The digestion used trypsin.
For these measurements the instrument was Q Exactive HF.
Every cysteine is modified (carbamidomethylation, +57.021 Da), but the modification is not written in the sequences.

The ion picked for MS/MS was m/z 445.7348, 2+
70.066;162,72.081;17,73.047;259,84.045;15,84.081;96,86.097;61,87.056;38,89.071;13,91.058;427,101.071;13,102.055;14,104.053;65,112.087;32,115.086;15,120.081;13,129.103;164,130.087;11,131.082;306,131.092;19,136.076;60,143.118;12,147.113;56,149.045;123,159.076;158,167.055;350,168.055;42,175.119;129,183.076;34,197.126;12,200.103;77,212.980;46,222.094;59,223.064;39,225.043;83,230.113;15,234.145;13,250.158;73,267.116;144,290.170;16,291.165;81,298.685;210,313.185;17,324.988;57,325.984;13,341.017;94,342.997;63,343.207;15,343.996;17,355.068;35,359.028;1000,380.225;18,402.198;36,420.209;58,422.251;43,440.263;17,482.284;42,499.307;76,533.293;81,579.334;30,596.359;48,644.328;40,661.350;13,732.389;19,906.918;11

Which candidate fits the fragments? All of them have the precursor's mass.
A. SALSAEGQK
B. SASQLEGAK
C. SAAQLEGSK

Answer: C
Matches (b and y ions) = 3 for A, 3 for B and 9 for C.

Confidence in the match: 0.99
Peak annotations: 84.045 is imm E-H2O, 84.081 is imm K-NH3, 86.097 is imm L/I, 101.071 is imm Q, 102.055 is imm E, 129.103 is y1-H2O, 130.087 is y1-NH3, 131.082 is a2, 147.113 is y1, 159.076 is b2, 230.113 is b3, 234.145 is y2, 291.165 is y3, 402.198 is y4-H2O, 420.209 is y4, 533.293 is y5, 644.328 is y6-NH3, 661.350 is y6, 732.389 is y7